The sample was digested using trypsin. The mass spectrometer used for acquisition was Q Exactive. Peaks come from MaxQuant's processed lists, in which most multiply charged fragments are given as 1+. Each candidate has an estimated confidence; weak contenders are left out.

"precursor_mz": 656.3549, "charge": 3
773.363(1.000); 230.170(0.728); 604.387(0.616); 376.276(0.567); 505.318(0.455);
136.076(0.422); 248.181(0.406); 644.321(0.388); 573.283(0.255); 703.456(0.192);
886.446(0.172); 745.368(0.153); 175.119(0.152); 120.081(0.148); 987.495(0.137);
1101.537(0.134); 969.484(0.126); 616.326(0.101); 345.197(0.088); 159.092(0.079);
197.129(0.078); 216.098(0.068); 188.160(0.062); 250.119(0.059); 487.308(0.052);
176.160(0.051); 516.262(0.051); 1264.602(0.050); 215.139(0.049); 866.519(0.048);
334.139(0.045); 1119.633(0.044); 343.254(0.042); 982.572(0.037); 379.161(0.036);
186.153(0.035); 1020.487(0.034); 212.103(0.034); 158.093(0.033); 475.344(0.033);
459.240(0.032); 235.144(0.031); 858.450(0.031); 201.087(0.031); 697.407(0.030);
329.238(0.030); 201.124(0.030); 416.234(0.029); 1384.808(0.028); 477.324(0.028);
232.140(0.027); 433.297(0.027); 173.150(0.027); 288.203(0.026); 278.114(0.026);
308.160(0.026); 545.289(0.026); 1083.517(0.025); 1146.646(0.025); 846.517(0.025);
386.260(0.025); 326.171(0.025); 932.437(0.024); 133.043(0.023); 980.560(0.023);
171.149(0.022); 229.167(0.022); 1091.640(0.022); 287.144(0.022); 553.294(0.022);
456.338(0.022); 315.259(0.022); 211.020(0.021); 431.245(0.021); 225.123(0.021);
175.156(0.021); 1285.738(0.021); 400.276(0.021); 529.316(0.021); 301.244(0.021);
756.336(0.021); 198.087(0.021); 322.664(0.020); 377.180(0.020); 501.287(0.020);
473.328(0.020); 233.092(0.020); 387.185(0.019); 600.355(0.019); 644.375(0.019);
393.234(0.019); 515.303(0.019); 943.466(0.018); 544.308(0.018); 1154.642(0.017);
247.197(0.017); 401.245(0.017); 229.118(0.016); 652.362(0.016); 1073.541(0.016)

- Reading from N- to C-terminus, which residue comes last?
  That is lysine (K).

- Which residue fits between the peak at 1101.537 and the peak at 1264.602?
  gap=163.065; residue=tyrosine (Y); residue mass=163.063

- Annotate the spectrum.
  376.276,y1
505.318,y2
604.387,y3
703.456,y4
866.519,y5
980.560,y6
345.197,b1
459.240,b2
516.262,b3
573.283,b4
644.321,b5
773.363,b6
886.446,b7
987.495,b8
1101.537,b9
1264.602,b10
487.308,y2-H2O
756.336,b6-NH3
969.484,b8-H2O
1083.517,b9-H2O
431.245,a2
545.289,a4
616.326,a5
745.368,a6
858.450,a7
1073.541,a9
197.129,int(IT-H2O)
198.087,int(TN-H2O)
201.087,int(AE)
201.124,int(VE-CO)
215.139,int(IT)
216.098,int(TN)
229.118,int(VE)
250.119,int(NY-CO)
278.114,int(NY)
377.180,int(NYV)
379.161,int(TNY)
136.076,immonium Y
230.170,cleaved tag

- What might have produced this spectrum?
  [TMT6plex]-DNGGAEITNYVVEK[TMT6plex]
Match confidence: 99%
Also possible: -

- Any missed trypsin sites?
  Missed sites: 0.